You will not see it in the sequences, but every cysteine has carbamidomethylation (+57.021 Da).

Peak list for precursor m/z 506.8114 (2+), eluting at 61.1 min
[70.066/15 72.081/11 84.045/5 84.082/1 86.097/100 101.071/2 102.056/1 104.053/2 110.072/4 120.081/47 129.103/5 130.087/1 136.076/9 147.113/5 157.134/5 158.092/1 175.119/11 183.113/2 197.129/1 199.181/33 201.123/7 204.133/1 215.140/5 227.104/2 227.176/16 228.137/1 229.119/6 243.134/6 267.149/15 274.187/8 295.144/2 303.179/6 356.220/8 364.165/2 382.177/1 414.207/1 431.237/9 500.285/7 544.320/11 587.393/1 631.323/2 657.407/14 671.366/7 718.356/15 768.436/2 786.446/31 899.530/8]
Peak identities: 175.119 is y1 +R, 303.179 is y3 +GA, 431.237 is y4 +Q, 544.320 is y5 +L, 657.407 is y6 +L, 786.446 is y7 +E, 899.530 is y8 +L, 227.176 is b2 +IL, 356.220 is b3 +E, 158.092 is y1-NH3, 414.207 is y4-NH3, 768.436 is y7-H2O, 199.181 is a2, 215.140 is internal LE-CO, 243.134 is internal LE, 84.045 is imm. E-H2O, 86.097 is imm. L/I, 101.071 is imm. Q, 102.056 is imm. E
Proposed peptide: ILELLQGAR
Certainty: 0.99
Alternative assignments: none found
Modified residues: none
Calculated mass: 1011.6077 Da
Mass error: +0.6 ppm
Matched intensity: 59%
Cleavages seen: 7 of 8
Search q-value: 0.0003
Neutral mass: 1011.608 Da
Stretches of unproven order: G7-A8
Further peaks fit a co-eluting peptide: FFSMPEVR (2+, m/z 506.75): 274.187 is y2, 295.144 is b2, 382.177 is b3, 500.285 is y4, 631.323 is y5, 718.356 is y6

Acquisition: Organism: Microbacterium sp. Conditions of this sample: strain: HG3. Digest: trypsin. Acquired on Q Exactive HF.